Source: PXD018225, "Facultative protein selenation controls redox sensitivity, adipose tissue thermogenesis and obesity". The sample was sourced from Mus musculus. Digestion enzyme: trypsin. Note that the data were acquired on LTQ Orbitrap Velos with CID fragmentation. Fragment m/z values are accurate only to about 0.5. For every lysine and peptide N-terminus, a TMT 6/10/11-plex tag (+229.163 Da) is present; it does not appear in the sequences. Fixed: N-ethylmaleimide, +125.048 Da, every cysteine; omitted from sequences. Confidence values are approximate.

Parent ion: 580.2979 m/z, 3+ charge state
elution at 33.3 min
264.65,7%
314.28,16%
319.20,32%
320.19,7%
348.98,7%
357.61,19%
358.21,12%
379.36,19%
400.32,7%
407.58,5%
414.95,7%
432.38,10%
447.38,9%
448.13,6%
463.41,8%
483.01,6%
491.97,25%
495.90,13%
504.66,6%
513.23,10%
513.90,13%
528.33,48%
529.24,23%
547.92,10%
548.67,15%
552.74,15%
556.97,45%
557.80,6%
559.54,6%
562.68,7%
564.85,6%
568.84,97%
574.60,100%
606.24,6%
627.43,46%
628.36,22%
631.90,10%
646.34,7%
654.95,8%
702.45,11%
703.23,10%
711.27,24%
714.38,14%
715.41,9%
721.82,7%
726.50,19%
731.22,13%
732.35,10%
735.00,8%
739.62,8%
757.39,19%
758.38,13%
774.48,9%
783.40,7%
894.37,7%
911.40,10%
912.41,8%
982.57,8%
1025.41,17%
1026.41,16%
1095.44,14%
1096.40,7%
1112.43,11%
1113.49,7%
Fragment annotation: y3 +GSR (319.20), y4 +L (432.38), y6 +PC (757.39), y6++ (379.36), y7++ +G (407.58), y8 +N[Ammonia-loss] (911.40), y9 +N (1025.41), y9++ (513.23), y10 +S (1112.43), y10++ (556.97), y11++ +V (606.24), b2 +GI (400.32), b3 +Q (528.33), b4 +V (627.43), b5 +S (714.38), b7++ +NN[Ammonia-loss] (463.41), b8 +G (982.57), b8++ (491.97), b12++ (739.62), y8-NH3 (894.37), y8-H2O++ (447.38), y10-NH3 (1095.44), y10-H2O++ (547.92), prec-H2O+++ (574.60), b4 13C (628.36), y10-NH3 13C (1096.40), y10 13C (1113.49)
Possible sequences: {"GIQVSNN[Ammonia-loss]GPCLGSR": "likely, 65%", "GIQVSN[Ammonia-loss]NGPCLGSR": "unlikely, 10%"}
Same sequence; the site is what is uncertain.
Precursor neutral mass: 1737.872 Da